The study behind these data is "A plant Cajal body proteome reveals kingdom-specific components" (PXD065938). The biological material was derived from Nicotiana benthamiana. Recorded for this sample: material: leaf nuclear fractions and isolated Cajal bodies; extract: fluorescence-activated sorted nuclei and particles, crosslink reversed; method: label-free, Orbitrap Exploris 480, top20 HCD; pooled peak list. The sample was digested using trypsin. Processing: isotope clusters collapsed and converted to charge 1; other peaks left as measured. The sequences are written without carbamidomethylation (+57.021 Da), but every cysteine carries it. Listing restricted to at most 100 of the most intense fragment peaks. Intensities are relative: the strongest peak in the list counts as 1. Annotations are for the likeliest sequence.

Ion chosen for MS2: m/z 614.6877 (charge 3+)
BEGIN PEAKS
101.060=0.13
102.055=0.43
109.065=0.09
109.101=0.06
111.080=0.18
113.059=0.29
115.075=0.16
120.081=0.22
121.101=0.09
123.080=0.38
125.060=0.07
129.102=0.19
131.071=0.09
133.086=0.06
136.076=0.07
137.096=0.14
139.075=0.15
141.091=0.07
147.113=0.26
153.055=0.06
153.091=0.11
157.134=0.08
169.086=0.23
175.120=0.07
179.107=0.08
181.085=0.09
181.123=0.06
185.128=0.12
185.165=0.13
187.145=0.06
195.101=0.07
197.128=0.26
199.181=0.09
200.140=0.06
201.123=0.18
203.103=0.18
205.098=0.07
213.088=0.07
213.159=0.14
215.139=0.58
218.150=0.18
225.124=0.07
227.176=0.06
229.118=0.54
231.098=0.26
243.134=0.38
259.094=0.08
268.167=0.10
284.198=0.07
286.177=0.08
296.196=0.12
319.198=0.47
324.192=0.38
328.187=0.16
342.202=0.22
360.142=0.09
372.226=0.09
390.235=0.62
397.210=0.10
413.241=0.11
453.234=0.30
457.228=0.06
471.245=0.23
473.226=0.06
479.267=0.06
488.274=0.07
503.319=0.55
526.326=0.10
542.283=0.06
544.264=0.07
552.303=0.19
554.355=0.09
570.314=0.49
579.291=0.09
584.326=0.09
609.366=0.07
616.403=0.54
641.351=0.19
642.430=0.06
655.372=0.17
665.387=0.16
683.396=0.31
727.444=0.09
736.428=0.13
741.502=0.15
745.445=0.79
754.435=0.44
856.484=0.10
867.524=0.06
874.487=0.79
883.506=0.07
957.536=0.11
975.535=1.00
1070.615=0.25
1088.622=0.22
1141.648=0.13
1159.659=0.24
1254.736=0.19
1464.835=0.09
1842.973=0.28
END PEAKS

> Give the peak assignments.
102.055 [a1+], 129.102 [y1-H2O+], 147.113 [y1+], 157.134 [int. IA-CO], 185.128 [int. IA], 185.165 [int. LV-CO], 199.181 [int. LL-CO], 200.140 [y2-H2O+], 201.123 [y2-NH3+], 203.103 [int. TE-CO], 213.088 [int. TE-H2O], 213.159 [int. LV], 215.139 [a2+], 218.150 [y2+], 225.124 [b2-H2O+], 227.176 [int. LL], 229.118 [int. VE], 231.098 [int. TE], 243.134 [b2+], 259.094 [int. EE], 268.167 [int. ALT-H2O], 284.198 [int. VIA], 286.177 [int. ALT], 319.198 [y3+], 324.192 [b3-H2O+], 328.187 [int. VEV], 342.202 [b3+], 360.142 [int. TEE], 372.226 [y4-H2O+], 390.235 [y4+], 413.241 [int. EVIA], 453.234 [b4-H2O+], 471.245 [b4+], 473.226 [int. LTEE], 479.267 [y9-H2O++], 488.274 [y9++], 503.319 [y5+], 552.303 [b5-H2O+], 570.314 [b5+], 616.403 [y6+], 665.387 [b6-H2O+], 683.396 [b6+], 736.428 [b7-H2O+], 745.445 [y7+], 754.435 [b7+], 856.484 [y8-H2O+], 867.524 [b8+], 874.487 [y8+], 975.535 [y9+], 1070.615 [y10-H2O+], 1088.622 [y10+], 1141.648 [y11-H2O+], 1159.659 [y11+], 1254.736 [y12-H2O+]

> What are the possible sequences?
ELVEVIALTEELLATAK
Probability correct: 99%

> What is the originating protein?
Survival of motor neuron-related-splicing factor 30 (LOC104214530, A0A1U7VC10, Nicotiana sylvestris), residues 46 to 62 (not unique: other genes encoding it, 1).

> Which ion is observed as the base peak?
m/z 975.535 is y9+: the last 9 residues (TEELLATAK), charge 1+.